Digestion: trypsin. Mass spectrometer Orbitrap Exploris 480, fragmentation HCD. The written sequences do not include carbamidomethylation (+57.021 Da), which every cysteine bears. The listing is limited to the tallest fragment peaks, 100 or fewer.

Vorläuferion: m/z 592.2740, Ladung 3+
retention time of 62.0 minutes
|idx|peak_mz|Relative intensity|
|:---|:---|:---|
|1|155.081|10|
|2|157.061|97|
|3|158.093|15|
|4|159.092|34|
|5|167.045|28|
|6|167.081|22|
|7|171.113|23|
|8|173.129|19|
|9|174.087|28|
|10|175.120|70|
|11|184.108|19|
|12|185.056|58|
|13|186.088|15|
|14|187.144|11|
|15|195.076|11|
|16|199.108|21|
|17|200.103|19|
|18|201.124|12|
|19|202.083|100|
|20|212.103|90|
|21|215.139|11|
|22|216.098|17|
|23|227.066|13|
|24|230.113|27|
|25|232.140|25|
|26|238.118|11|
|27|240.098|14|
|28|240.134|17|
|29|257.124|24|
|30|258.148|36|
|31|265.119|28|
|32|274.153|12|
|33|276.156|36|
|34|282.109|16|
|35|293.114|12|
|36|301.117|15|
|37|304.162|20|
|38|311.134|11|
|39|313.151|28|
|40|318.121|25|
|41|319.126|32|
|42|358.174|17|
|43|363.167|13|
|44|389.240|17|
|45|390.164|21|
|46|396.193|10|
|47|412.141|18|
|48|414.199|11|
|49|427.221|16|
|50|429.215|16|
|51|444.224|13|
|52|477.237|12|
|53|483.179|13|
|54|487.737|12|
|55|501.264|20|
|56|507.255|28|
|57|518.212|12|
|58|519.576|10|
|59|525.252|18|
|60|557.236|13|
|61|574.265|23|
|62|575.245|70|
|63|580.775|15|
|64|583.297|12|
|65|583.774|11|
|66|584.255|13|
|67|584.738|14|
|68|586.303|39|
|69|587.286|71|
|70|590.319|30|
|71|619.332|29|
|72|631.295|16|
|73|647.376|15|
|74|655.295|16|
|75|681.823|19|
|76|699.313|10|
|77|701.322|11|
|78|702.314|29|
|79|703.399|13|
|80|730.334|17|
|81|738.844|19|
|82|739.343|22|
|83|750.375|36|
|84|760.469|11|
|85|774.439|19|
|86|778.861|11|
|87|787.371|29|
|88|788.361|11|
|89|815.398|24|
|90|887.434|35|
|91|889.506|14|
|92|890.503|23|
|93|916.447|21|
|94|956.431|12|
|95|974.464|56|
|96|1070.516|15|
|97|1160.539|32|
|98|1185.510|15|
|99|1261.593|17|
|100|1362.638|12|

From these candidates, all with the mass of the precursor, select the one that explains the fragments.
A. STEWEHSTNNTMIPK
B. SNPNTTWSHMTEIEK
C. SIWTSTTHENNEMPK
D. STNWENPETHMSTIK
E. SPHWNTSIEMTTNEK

Answer: B

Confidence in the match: 99%
Fragment assignments:
159.09,imm. W
174.09,a2
185.06,b2-NH3
202.08,b2
258.15,y2-H2O
276.16,y2
282.11,b3-NH3
313.15,internal PNT
389.24,y3
414.20,internal PNTT
444.22,y7^2
487.74,y8^2
525.25,y13^3
580.78,y9^2
619.33,y5
631.30,y10^2
681.82,y11^2
730.33,y12-NH3^2
738.84,y12^2
739.34,y12^2+i
750.38,y6
778.86,y13-NH3^2
787.37,y13^2
887.43,y7
974.46,y8
1160.54,y9
1261.59,y10
1362.64,y11